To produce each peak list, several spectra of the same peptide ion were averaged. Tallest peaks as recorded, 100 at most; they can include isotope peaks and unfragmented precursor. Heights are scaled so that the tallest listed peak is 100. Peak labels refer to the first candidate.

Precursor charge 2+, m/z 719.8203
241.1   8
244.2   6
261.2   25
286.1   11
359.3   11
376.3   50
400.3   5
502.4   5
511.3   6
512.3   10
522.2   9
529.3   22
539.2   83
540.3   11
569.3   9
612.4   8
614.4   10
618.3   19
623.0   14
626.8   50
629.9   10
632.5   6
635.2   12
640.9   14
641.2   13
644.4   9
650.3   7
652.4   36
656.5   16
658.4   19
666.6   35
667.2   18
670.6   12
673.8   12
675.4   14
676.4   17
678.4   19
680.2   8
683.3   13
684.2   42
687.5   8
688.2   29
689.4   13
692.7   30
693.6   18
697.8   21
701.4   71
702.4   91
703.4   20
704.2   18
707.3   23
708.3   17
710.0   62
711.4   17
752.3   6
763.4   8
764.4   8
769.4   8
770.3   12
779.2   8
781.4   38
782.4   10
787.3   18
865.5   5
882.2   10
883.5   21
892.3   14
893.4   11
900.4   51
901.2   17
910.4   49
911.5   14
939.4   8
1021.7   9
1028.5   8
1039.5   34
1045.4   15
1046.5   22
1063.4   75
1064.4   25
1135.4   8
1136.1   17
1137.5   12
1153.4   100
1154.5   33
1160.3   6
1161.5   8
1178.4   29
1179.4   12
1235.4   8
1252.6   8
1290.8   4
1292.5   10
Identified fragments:
m/z 261.2: y2 +NK
m/z 376.3: y3 +D
m/z 539.2: y4 +Y
m/z 652.4: y5 +L
m/z 781.4: y6 +E
m/z 910.4: y7 +E
m/z 1039.5: y8 +E
m/z 1153.4: y9 +N
m/z 1252.6: y10 +V
m/z 626.8: y10(2+)
m/z 286.1: b3 +DAV
m/z 400.3: b4 +N
m/z 529.3: b5 +E
m/z 658.4: b6 +E
m/z 787.3: b7 +E
m/z 900.4: b8 +L
m/z 1063.4: b9 +Y
m/z 1178.4: b10 +D
m/z 1292.5: b11 +N
m/z 244.2: y2-NH3
m/z 522.2: y4-NH3
m/z 763.4: y6-H2O
m/z 511.3: b5-H2O
m/z 512.3: b5-NH3
m/z 641.2: b6-NH3
m/z 769.4: b7-H2O
m/z 770.3: b7-NH3
m/z 1045.4: b9-H2O
m/z 1046.5: b9-NH3
m/z 1160.3: b10-H2O
m/z 1161.5: b10-NH3
m/z 540.3: y4 iso1
m/z 782.4: y6 iso1
m/z 911.5: y7 iso1
m/z 1064.4: b9 iso1
m/z 1154.5: y9 iso1
m/z 1179.4: b10 iso1
Top hit: DAVNEEELYDNK (confidence 0.99)
Formula: C60H91N15O26
Explained intensity: 50%
Backbone bonds with an ion: 10 of 11
Order not shown by the fragments: D1-A2

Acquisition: Sample origin: Schizosaccharomyces pombe. The spectra were recorded with CID fragmentation. Fragments were measured at unit resolution, so match them within 0.5 m/z.